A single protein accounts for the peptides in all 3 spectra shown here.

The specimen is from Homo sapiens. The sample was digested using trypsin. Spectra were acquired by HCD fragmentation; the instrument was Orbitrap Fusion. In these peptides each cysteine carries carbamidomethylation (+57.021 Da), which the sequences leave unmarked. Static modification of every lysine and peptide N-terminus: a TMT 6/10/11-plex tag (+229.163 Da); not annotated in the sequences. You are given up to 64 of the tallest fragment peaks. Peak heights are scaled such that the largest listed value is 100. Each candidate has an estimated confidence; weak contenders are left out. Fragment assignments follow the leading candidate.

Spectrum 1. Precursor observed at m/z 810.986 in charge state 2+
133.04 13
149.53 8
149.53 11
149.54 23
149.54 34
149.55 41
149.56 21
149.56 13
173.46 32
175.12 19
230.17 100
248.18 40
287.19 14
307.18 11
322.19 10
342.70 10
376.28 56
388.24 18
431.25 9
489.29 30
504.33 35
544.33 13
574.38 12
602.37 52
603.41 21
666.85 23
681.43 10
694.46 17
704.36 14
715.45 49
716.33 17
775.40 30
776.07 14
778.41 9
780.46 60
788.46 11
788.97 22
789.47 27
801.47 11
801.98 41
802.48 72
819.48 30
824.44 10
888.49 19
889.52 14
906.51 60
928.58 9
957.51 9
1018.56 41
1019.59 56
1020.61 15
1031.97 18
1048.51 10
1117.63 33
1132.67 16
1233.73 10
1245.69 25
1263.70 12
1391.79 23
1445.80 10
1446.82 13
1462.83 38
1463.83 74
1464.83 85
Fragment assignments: [(230.17, "cleaved tag"), (287.19, "b1"), (376.28, "y1"), (388.24, "b2"), (489.29, "b3"), (504.33, "y2"), (574.38, "a4"), (602.37, "b4"), (715.45, "b5"), (801.47, "y5-H2O"), (801.98, "p-H2O 2+"), (802.48, "b6"), (819.48, "y5"), (889.52, "b7"), (906.51, "y6"), (1018.56, "b8"), (1019.59, "y7"), (1117.63, "b9"), (1132.67, "y8"), (1233.73, "y9"), (1245.69, "b10")]
Candidate sequences: {"GTTLLSSEVQK": "99%"}

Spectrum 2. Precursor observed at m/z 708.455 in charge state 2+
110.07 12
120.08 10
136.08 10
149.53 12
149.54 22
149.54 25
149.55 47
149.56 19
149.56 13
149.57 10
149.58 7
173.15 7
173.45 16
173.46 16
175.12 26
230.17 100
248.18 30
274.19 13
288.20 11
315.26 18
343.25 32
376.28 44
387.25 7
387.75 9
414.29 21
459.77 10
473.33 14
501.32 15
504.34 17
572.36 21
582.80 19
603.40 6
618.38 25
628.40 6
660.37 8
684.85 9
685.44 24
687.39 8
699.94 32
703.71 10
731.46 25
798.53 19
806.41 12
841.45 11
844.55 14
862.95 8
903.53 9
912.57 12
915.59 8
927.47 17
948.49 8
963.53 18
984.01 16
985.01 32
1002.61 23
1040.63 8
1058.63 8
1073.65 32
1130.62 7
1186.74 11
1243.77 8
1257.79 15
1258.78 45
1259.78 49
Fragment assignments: [(230.17, "cleaved tag"), (315.26, "a1"), (343.25, "b1"), (376.28, "y1"), (414.29, "b2"), (473.33, "a3"), (501.32, "b3"), (504.34, "y2"), (572.36, "b4"), (618.38, "y3"), (685.44, "b5"), (699.94, "p-NH3 2+"), (731.46, "y4"), (798.53, "b6"), (844.55, "y5"), (912.57, "b7"), (915.59, "y6"), (1002.61, "y7"), (1040.63, "b8"), (1073.65, "y8")]
Candidate sequences: {"LASALLNQK": "99%"}

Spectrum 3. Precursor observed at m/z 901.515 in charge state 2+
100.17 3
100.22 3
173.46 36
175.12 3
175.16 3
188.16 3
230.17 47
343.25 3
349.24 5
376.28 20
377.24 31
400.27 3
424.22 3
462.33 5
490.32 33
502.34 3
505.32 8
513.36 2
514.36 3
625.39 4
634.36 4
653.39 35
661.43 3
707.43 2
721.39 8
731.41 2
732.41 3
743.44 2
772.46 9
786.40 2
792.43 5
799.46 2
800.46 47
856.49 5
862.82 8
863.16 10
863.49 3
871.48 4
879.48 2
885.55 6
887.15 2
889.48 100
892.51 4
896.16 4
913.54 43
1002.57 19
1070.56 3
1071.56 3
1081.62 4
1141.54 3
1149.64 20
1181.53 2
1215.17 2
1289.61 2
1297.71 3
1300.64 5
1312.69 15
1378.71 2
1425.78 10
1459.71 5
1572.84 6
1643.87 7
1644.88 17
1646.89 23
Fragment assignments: [(230.17, "cleaved tag"), (349.24, "a1"), (376.28, "y1"), (377.24, "b1"), (424.22, "internal LYF"), (462.33, "a2"), (490.32, "b2"), (505.32, "y2"), (625.39, "a3"), (634.36, "y3"), (653.39, "b3"), (721.39, "y4"), (772.46, "a4"), (792.43, "y5"), (800.46, "b4"), (871.48, "y6-H2O"), (885.55, "a5"), (889.48, "y6"), (892.51, "p-H2O 2+"), (913.54, "b5"), (1002.57, "y7"), (1081.62, "b7"), (1149.64, "y8"), (1297.71, "b9"), (1312.69, "y9"), (1425.78, "y10")]
Candidate sequences: {"FLYFLPASEEK": "99%"}

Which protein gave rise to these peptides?
Cytoplasmic dynein 2 heavy chain 1 (DYNC2H1, Q8NCM8).